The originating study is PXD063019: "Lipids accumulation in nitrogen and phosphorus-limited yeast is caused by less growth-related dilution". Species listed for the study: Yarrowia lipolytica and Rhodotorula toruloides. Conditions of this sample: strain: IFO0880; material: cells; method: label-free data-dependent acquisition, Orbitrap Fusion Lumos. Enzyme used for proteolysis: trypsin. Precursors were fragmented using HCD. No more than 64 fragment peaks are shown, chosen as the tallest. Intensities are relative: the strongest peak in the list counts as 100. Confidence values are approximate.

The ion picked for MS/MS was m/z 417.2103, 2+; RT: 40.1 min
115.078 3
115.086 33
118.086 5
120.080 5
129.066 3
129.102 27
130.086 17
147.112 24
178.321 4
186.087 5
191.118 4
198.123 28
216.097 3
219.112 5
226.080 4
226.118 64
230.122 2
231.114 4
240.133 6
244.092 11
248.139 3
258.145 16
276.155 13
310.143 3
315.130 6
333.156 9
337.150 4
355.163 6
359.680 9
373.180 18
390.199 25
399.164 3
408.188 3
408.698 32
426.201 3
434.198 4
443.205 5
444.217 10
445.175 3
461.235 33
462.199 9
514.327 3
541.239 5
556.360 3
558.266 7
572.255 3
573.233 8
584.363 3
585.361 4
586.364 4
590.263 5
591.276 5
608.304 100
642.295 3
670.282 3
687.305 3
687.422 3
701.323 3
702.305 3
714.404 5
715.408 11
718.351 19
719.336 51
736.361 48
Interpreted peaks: y1 +K = 147.11; y2 +E = 276.16; y3 +N = 390.20; y4 +A = 461.24; y5 +F = 608.30; y6 +Q = 736.36; b2 +PQ = 226.12; b5 +FAN = 558.27; b6 +E = 687.31; y1-H2O = 129.10; y1-NH3 = 130.09; y2-H2O = 258.15; y5-NH3 = 591.28; y6-H2O = 718.35; y6-NH3 = 719.34; y6-H2O++ = 359.68; b5-NH3 = 541.24; b6-NH3 = 670.28; a2 = 198.12; prec-NH3++ = 408.70; internal AN = 186.09; internal FA-CO = 191.12; internal NE-CO = 216.10; internal FA = 219.11; internal NE-H2O = 226.08; internal NE = 244.09; internal ANE = 315.13; internal FAN = 333.16; internal FANE = 462.20; imm F = 120.08
Matches:
1. PQFANEK (99%)
Theoretical neutral mass: 832.4079 Da; Precursor error: -2.2 ppm; Cleavage: one end was not made by the enzyme